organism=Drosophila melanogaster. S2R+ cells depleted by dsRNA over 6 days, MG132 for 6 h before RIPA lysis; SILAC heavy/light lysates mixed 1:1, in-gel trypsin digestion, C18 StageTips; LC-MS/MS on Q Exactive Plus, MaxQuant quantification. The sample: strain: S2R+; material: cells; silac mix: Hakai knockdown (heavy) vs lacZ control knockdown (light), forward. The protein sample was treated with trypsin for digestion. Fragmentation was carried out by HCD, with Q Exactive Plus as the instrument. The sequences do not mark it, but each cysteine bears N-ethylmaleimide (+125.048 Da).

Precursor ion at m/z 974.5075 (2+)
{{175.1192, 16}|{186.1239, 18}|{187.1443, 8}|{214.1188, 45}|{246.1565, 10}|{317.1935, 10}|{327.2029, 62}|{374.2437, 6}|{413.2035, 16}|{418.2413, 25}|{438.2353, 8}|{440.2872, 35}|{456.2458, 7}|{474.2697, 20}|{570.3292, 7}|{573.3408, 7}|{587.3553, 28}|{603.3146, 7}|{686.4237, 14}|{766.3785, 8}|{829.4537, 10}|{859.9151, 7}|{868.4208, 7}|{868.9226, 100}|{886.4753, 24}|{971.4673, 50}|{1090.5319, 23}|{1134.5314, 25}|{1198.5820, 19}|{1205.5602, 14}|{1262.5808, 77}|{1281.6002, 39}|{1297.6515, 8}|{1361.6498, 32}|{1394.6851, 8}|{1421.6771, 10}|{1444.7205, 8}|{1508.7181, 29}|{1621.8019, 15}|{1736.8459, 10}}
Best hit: NVILFVGDGM(+15.99)GPNTVTAAR (99%)
Precursor error: +6.2 ppm; Bond coverage: 13 of 18; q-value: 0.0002; Precursor neutral mass: 1947.000 Da
Ions assigned:
175.1192: y1
186.1239: a2
214.1188: b2
246.1565: y2
317.1935: y3
327.2029: b3
374.2437: ILF internal
418.2413: y4
440.2872: b4
570.3292: b5-NH3
587.3553: b5
686.4237: b6
829.4537: y8
886.4753: y9
1090.5319: y11
1198.5820: y13-CH4SO
1205.5602: y12
1262.5808: y13
1297.6515: y14-CH4SO
1361.6498: y14
1444.7205: y15-CH4SO
1508.7181: y15
1621.8019: y16